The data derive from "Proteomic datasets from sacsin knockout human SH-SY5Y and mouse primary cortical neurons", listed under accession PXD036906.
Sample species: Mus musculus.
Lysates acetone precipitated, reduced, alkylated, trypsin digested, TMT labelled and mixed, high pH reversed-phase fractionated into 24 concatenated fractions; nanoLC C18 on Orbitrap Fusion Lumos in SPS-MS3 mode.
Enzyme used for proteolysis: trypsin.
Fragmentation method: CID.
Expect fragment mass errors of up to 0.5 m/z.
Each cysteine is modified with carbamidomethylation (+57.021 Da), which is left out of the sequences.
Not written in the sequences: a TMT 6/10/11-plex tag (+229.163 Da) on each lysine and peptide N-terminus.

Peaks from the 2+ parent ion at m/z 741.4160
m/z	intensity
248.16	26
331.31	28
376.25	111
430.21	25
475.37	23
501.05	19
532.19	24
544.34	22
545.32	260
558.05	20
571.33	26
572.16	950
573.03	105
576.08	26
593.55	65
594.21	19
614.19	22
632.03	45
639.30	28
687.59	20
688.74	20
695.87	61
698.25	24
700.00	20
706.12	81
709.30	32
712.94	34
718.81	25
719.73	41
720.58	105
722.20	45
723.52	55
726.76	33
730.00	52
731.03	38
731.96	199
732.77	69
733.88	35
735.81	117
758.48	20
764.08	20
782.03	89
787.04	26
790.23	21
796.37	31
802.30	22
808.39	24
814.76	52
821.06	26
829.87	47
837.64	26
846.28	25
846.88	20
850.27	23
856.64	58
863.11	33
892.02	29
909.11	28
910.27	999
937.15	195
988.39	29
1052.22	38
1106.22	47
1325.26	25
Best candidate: TVDSYDPVK, 99%
Elemental formula: C61[13C]8H110N12[15N]2O21
Matched intensity: 62%
Bond coverage: 6 of 8
Measured neutral mass: 1480.817 Da
Identified fragments: 376.25 is y1 | 572.16 is y3 | 850.27 is y5 | 937.15 is y6 | 1052.22 is y7 | 576.08 is y8^2 | 430.21 is b2 | 545.32 is b3 | 632.03 is b4 | 910.27 is b6 | 1106.22 is b8 | 614.19 is b4-H2O | 731.96 is p-H2O^2 | 573.03 is y3+i